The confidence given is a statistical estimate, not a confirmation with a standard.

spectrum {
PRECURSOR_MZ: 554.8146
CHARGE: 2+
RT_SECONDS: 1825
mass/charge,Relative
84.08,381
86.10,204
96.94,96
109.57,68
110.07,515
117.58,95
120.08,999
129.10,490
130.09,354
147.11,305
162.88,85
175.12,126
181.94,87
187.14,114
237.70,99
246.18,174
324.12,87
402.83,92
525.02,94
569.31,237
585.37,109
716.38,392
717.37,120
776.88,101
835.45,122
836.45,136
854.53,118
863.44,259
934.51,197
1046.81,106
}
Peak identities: 147.11 = y1; 246.18 = y2; 569.31 = b6; 716.38 = b7; 863.44 = b8; 129.10 = y1-H2O; 130.09 = y1-NH3; 835.45 = a8; 84.08 = imm K-NH3; 120.08 = imm F
Best match: RAQAAAFFVK (confidence 90%)
Modified residues: none
Formula: C52H81N15O12
Calculated monoisotopic mass: 1107.6189 Da
Species: Nitrospira moscoviensis
Stretches of unproven order: R1-A6

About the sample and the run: The biological source of the sample is Nitrospira moscoviensis. Sample details: run type: fraction series; strain: M-1; genome: NZ_CP011801.1; material: cells; medium: NOB mineral salts medium with nitrite; setting: membrane bioreactor, steady state; extract: soluble protein fraction, high pH reversed-phase fractionated; fraction: high pH fraction 6. Proteins were subjected to digestion with trypsin. Data were collected on Q Exactive.